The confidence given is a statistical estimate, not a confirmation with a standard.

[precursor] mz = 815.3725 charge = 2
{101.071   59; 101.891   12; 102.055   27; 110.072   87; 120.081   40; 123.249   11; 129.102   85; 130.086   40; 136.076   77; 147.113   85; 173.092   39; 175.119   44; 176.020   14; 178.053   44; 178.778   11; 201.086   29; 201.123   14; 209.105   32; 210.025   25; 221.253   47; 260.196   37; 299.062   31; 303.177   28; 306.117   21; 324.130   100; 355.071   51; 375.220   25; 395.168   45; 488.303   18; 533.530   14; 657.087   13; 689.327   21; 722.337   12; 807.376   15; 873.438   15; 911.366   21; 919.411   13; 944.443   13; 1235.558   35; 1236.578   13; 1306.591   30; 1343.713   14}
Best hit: DAHAMEQQAEQMLK, fairly high
Chemical formula: C66H108N20O24S2; Calculated mass: 1628.7287 Da; Precursor error: +1.1 ppm; Explained intensity: 49%; Backbone bonds with an ion: 6 of 13; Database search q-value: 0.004; Precursor neutral mass: 1628.730 Da; Residues the ladder does not order: D1-A2, M5-Q8, A9-M12
Peak labels: 101.071 imm(Q), 102.055 imm(E), 110.072 imm(H), 129.102 y1-H2O, 130.086 y1-NH3, 147.113 y1, 260.196 y2, 306.117 b3-H2O, 324.130 b3, 395.168 b4, 722.337 y12++, 911.366 b8, 1235.558 y10, 1306.591 y11

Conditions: Cleavage enzyme: trypsin. Analysis was carried out on Orbitrap Fusion. Processing: isotope clusters collapsed and converted to charge 1; other peaks left as measured.